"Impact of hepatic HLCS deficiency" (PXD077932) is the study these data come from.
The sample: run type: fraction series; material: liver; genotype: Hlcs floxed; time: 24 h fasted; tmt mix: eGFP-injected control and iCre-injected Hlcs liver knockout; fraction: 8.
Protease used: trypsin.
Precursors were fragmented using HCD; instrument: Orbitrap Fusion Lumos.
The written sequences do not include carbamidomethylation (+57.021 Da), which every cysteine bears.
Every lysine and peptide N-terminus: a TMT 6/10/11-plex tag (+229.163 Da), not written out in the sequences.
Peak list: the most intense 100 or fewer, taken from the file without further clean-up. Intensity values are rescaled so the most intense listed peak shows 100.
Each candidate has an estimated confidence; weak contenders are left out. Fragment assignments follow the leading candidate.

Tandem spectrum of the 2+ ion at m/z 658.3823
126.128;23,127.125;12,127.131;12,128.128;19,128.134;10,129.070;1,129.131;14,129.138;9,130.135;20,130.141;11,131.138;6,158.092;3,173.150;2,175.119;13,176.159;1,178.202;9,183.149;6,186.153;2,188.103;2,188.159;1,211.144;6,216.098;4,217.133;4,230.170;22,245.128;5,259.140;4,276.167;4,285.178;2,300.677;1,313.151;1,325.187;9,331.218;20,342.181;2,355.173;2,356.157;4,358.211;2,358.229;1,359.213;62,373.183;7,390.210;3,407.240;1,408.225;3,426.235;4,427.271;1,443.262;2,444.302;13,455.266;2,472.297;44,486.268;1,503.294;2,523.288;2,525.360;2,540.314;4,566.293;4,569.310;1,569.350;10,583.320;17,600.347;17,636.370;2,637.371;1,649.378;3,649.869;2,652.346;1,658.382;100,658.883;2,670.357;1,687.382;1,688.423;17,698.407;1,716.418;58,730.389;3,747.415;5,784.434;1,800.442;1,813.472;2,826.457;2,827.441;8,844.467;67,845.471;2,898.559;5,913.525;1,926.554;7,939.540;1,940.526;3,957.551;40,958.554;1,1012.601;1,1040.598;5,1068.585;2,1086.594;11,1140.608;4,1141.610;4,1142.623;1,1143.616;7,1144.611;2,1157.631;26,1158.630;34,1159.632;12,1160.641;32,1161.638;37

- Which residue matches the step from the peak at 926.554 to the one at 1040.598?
  Difference 114.044, in line with asparagine (N) (residue mass 114.043).

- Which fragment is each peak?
  - y1, 175.119
- y2, 276.167
- y3, 390.210
- y4, 503.294
- y5, 600.347
- y5++, 300.677
- y6, 747.415
- y7, 844.467
- y8, 957.551
- b1, 359.213
- b2, 472.297
- b3, 569.350
- b4, 716.418
- b5, 813.472
- b6, 926.554
- b7, 1040.598
- y1-NH3, 158.092
- y2-NH3, 259.140
- y3-NH3, 373.183
- y4-NH3, 486.268
- y5-NH3, 583.320
- y6-NH3, 730.389
- y7-H2O, 826.457
- y7-NH3, 827.441
- y8-H2O, 939.540
- y8-NH3, 940.526
- b4-H2O, 698.407
- a1, 331.218
- a2, 444.302
- a4, 688.423
- a6, 898.559
- a7, 1012.601
- precursor-H2O++, 649.378
- precursor-NH3++, 649.869
- precursor++, 658.382
- int(LP-CO), 183.149
- int(NT-CO), 188.103
- int(LP), 211.144
- int(NT), 216.098
- int(PF-CO), 217.133
- int(PF), 245.128
- int(PLN), 325.187
- int(PFP), 342.181
- int(LPF), 358.211
- int(PLNT), 426.235
- int(LPFP), 455.266
- int(PFPLN), 569.310
- int(PFPLNT), 670.357
- intact tag, 230.170
- reporter ion, 126.128
- reporter ion, 127.125
- reporter ion, 127.131
- reporter ion, 128.128
- reporter ion, 128.134
- reporter ion, 129.131
- reporter ion, 129.138
- reporter ion, 130.135
- reporter ion, 130.141
- reporter ion, 131.138
- precursor++ 13C, 658.883
- y7 13C, 845.471
- y8 13C, 958.554

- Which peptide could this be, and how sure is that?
  ELPFPLNTR
Chance of being right: 0.99